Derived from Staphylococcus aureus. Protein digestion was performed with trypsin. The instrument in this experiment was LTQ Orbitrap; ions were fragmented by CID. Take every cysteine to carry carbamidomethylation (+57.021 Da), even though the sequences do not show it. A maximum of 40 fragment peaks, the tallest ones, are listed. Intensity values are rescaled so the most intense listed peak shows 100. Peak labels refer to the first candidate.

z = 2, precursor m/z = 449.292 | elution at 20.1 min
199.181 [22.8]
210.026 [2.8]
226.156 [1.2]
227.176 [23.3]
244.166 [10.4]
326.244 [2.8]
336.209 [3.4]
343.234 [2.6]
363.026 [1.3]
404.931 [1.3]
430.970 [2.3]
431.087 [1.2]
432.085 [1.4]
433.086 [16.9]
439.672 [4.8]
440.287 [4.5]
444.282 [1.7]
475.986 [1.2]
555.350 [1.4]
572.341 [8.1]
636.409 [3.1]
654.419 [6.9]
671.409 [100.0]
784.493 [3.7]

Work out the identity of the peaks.
y2 at 244.17; y3 at 343.23; y4 at 444.28; y5 at 572.34; y6 at 671.41; y6²⁺ at 336.21; y7 at 784.49; b2 at 227.18; b3 at 326.24; b5 at 555.35; b6 at 654.42; y2-H2O at 226.16; b6-H2O at 636.41; a2 at 199.18; precursor-H2O²⁺ at 440.29

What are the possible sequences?
IIVQTVPK, confident, 99%